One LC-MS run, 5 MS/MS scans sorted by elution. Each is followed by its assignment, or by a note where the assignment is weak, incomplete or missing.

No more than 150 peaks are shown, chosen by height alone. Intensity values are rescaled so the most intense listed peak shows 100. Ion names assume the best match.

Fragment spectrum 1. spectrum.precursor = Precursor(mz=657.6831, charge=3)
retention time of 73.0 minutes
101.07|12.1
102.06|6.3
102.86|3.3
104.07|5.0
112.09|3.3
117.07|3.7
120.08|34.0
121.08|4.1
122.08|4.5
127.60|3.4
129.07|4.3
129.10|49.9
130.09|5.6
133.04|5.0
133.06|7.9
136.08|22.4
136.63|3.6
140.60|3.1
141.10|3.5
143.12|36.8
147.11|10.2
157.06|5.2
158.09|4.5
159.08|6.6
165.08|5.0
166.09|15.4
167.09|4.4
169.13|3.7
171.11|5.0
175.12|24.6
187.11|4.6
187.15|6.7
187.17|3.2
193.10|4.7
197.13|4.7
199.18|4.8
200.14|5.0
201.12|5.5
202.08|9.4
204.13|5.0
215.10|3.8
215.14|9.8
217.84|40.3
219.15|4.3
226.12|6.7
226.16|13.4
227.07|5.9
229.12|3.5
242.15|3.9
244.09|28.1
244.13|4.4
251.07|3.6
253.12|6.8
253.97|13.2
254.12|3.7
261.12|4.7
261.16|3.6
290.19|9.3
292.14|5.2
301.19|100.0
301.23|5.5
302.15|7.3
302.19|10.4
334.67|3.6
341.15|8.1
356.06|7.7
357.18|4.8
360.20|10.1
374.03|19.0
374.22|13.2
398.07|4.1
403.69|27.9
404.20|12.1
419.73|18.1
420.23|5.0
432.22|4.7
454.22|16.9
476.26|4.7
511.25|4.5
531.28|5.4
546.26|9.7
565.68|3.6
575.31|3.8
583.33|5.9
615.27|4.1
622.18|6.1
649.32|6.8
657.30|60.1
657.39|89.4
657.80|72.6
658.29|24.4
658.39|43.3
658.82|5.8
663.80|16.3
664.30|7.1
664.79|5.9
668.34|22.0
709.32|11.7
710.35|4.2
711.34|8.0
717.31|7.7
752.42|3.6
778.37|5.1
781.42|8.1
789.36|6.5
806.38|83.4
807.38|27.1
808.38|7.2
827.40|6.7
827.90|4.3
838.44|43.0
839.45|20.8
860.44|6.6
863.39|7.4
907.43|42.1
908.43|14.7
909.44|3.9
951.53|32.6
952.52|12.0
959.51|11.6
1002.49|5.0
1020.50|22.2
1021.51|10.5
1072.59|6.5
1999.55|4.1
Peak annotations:
a2: 101.07
imm R-NH3: 112.09
b2: 129.07
imm Y: 136.08
y1-NH3: 158.09
y1: 175.12
b7 2+: 334.67
internal PDQ: 341.15
internal DQI: 357.18
y3: 360.20
y6 2+: 403.69
y6 2+ isotope: 404.20
b9 2+: 419.73
b9 2+ isotope: 420.23
y7 2+: 454.22
b10 2+: 476.26
internal PDQIG: 511.25
y4: 546.26
b12 2+: 583.33
b7: 668.34
y5: 709.32
b8: 781.42
y6-NH3: 789.36
y6: 806.38
y6 isotope: 807.38
y6 2nd isotope: 808.38
b9: 838.44
b9 isotope: 839.45
y7: 907.43
y7 isotope: 908.43
y7 2nd isotope: 909.44
b10: 951.53
b10 isotope: 952.52
y8: 1020.50
y8 isotope: 1021.51
First choice: AGAKPDQIGIITPYE[Carbamidomethyl]GQR (0.75); or none of these (0.25)
Measured neutral mass: 1970.027 Da

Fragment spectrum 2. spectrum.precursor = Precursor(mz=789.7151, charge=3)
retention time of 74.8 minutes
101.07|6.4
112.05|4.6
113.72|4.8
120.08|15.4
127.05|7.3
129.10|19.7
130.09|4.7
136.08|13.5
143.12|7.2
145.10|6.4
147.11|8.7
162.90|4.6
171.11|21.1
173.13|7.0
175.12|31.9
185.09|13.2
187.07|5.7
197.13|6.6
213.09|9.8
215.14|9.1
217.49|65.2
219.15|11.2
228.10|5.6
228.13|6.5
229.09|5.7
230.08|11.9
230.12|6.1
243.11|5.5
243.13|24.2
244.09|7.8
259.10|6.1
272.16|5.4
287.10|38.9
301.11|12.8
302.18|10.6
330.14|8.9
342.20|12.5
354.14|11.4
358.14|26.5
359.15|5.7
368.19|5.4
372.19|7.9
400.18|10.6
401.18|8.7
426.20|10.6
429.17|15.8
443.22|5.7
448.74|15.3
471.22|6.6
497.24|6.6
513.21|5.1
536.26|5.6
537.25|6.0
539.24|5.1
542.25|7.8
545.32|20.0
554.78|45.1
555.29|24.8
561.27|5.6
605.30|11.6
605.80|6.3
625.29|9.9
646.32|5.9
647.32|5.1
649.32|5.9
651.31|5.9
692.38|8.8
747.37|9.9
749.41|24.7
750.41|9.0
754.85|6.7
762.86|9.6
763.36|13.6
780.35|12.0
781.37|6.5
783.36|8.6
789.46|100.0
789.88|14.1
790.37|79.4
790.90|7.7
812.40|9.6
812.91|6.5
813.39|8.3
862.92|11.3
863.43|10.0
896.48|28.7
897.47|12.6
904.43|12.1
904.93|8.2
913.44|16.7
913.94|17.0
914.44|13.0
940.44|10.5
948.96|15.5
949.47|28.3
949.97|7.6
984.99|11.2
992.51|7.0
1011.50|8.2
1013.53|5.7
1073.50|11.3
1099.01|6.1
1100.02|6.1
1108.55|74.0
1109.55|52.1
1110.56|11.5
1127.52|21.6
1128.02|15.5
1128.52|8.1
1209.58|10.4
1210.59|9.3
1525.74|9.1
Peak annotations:
imm Q: 101.07
imm F: 120.08
a2: 143.12
b2: 171.11
y1: 175.12
internal PD-CO: 185.09
internal PD: 213.09
b3: 228.13
internal NN: 229.09
internal GD[Carbamidomethyl]: 230.08
internal GGQ: 243.11
internal D[Carbamidomethyl]A: 244.09
internal GGD[Carbamidomethyl]: 287.10
internal GD[Carbamidomethyl]A: 301.11
internal GGD[Carbamidomethyl]A: 358.14
b4: 400.18
a5: 443.22
y8 2+: 448.74
b5: 471.22
b6: 542.25
y5: 545.32
y10 2+: 554.78
y10 2+ isotope: 555.29
y11 2+: 605.30
y11 2+ isotope: 605.80
b7-H2O: 625.29
y6: 692.38
y7: 749.41
y7 isotope: 750.41
y14 2+: 762.86
y14 2+ isotope: 763.36
y15 2+: 812.40
y15 2+ isotope: 812.91
y16 2+: 862.92
y8: 896.48
y17-H2O 2+: 904.43
y17-H2O 2+ isotope: 904.93
y17 2+: 913.44
y17 2+ isotope: 913.94
y17 2+ 2nd isotope: 914.44
b10-NH3: 940.44
y18 2+: 948.96
y18 2+ isotope: 949.47
y18 2+ 2nd isotope: 949.97
y9: 1011.50
y21 2+: 1099.01
y10: 1108.55
y10 isotope: 1109.55
y10 2nd isotope: 1110.56
y22 2+: 1127.52
y22 2+ isotope: 1128.02
y22 2+ 2nd isotope: 1128.52
y11: 1209.58
y11 isotope: 1210.59
First choice: IGGD[Carbamidomethyl]AATTVNNSTPDFGFGGQKR (0.65); or [Carbamidomethyl]-IGGDAATTVNNSTPDFGFGGQKR (0.25)
Measured neutral mass: 2366.123 Da

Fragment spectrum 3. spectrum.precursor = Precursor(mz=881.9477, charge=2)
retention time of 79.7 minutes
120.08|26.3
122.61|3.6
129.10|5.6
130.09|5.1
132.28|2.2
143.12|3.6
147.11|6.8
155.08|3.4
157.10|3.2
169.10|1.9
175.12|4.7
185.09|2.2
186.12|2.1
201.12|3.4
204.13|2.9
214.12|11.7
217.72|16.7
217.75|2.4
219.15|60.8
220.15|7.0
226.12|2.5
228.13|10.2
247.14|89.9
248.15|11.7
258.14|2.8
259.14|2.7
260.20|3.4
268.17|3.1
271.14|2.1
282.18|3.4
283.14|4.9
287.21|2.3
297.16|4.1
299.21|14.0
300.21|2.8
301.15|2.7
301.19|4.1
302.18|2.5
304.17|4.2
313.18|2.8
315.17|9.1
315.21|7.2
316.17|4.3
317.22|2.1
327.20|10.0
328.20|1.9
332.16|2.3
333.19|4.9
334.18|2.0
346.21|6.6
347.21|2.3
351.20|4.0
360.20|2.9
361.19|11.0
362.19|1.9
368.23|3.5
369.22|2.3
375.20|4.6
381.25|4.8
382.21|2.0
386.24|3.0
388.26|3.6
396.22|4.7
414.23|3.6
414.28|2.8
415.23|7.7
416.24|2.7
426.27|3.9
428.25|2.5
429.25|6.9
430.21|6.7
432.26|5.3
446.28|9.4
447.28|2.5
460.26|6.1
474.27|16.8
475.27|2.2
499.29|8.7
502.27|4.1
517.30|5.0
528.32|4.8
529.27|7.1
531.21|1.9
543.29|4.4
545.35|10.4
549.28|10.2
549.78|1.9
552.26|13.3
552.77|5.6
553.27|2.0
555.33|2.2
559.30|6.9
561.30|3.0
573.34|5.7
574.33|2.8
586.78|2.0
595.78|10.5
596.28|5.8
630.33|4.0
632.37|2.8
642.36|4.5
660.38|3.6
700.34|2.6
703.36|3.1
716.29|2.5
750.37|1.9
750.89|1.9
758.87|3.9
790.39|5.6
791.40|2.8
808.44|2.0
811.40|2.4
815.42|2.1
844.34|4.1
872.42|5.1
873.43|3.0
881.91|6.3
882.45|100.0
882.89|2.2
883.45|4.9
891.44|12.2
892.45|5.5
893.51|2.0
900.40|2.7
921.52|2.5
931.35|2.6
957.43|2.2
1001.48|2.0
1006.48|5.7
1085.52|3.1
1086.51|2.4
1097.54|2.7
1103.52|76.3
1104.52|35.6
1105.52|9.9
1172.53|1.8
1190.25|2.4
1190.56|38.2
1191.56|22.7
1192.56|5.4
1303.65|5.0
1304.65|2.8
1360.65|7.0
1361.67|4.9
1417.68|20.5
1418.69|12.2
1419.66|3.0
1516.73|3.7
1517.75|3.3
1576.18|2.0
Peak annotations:
imm F: 120.08
y1-H2O: 129.10
y1-NH3: 130.09
y1: 147.11
internal VG: 157.10
internal SP: 185.09
internal LS: 201.12
internal VGG: 214.12
a2: 219.15
a2 isotope: 220.15
internal GGL: 228.13
b2: 247.14
b2 isotope: 248.15
internal GLS: 258.14
y2: 260.20
internal FVG: 304.17
internal GGLS: 315.17
internal GGLS isotope: 316.17
internal VGGL: 327.20
internal VGGL isotope: 328.20
b3: 346.21
b3 isotope: 347.21
internal FVGG: 361.19
internal FVGG isotope: 362.19
y3: 388.26
a5: 432.26
b5: 460.26
y4-H2O: 499.29
y4: 517.30
internal SE[Carbamidomethyl]EQ: 531.21
a6: 545.35
y9 2+: 552.26
y9 2+ isotope: 552.77
y9 2+ 2nd isotope: 553.27
b6-H2O: 555.33
b6: 573.34
y10-H2O 2+: 586.78
y10 2+: 595.78
y10 2+ isotope: 596.28
b7-H2O: 642.36
b7: 660.38
y13-H2O 2+: 700.34
y5: 703.36
y14-NH3 2+: 750.37
y14 2+: 758.87
y6: 790.39
y7: 891.44
y8: 1006.48
y9-H2O: 1085.52
y9: 1103.52
y9 isotope: 1104.52
y10-H2O: 1172.53
y10: 1190.56
y10 isotope: 1191.56
y10 2nd isotope: 1192.56
y11: 1303.65
y11 isotope: 1304.65
y12: 1360.65
y13: 1417.68
y13 isotope: 1418.69
First choice: VFVGGLSPDTSE[Carbamidomethyl]EQIK (0.75); or none of these (0.25)
Measured neutral mass: 1761.881 Da

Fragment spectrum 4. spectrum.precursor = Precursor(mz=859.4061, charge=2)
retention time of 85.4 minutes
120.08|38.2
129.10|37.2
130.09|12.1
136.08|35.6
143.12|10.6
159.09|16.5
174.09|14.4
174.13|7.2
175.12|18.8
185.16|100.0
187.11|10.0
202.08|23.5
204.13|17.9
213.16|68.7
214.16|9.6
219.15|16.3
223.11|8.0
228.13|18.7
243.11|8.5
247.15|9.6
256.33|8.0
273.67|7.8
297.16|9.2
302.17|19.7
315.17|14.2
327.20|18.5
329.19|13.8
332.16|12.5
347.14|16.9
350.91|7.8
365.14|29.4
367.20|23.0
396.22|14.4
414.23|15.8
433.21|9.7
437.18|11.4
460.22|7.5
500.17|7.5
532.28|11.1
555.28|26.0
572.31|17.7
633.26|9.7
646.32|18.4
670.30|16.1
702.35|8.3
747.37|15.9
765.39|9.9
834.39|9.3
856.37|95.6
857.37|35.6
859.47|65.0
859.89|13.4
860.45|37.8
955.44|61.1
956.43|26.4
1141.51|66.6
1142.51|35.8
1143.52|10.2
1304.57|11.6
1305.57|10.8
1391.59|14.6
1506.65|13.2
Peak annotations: no assignments
First choice: no peptide assigned
Measured neutral mass: 1716.798 Da

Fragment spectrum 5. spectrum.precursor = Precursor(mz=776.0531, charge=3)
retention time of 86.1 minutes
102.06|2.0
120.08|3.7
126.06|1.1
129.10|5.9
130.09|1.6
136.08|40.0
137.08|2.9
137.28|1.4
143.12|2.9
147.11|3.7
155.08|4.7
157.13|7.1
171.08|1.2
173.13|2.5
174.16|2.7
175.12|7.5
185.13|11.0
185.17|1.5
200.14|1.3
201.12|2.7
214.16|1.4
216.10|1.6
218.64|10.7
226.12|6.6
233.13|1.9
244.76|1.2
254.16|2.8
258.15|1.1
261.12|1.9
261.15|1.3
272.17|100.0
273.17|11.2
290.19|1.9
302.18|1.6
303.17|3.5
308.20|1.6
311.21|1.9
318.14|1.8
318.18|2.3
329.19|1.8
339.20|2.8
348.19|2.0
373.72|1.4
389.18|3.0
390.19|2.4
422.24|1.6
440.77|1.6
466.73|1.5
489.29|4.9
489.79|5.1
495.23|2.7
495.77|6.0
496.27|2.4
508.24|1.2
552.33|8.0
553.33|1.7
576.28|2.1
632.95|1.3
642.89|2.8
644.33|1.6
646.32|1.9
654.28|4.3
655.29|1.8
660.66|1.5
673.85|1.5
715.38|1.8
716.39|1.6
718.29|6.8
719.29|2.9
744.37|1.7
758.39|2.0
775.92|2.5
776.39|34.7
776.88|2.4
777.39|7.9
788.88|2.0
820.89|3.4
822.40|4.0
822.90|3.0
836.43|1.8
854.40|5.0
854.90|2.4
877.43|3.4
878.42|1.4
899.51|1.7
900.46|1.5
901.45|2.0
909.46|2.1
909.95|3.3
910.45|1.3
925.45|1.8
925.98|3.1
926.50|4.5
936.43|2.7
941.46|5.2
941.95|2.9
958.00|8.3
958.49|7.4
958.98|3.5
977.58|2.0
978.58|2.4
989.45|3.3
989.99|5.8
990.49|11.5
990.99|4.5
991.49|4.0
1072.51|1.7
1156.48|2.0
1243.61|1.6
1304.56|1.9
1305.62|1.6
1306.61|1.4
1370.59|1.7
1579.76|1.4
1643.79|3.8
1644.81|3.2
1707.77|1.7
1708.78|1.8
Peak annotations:
imm F: 120.08
imm Y: 136.08
imm Y isotope: 137.08
internal PG: 155.08
a2: 157.13
y1: 175.12
b2: 185.13
internal PGA: 226.12
internal YP-CO: 233.13
y2-H2O: 254.16
internal YP: 261.12
y2: 272.17
y2 isotope: 273.17
internal YPG: 318.14
internal PGAL: 339.20
b3: 348.19
internal YPGA: 389.18
y8 2+: 495.23
internal PGALGR: 552.33
internal PGALGR isotope: 553.33
internal PPM[Oxidation]NFD: 718.29
internal PPM[Oxidation]NFD isotope: 719.29
y14 2+: 820.89
y15 2+: 877.43
b9: 899.51
y17-CH4SO 2+: 909.46
y8-CH4SO: 925.45
y17 2+: 941.46
y17 2+ isotope: 941.95
y8: 989.45
y18 2+: 989.99
y18 2+ isotope: 990.49
y18 2+ 2nd isotope: 990.99
y18 2+ 3rd isotope: 991.49
First choice: ALYPGALGRPPPM[Oxidation]PPM[Oxidation]NFDPR (0.40); or none of these (0.60)
Measured neutral mass: 2325.137 Da

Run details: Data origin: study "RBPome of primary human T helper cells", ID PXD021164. Sample species: Homo sapiens. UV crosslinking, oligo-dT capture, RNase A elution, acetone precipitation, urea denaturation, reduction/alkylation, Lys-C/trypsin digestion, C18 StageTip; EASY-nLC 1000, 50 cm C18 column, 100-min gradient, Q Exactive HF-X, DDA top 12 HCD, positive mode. Experimental condition: material: CD4+ T helper cells (TH0 culture); treatment: UV crosslinking; extract: oligo-dT RNA interactome capture eluate, RNase treated. The peptides come from proteins digested with trypsin. Precursors were fragmented using HCD.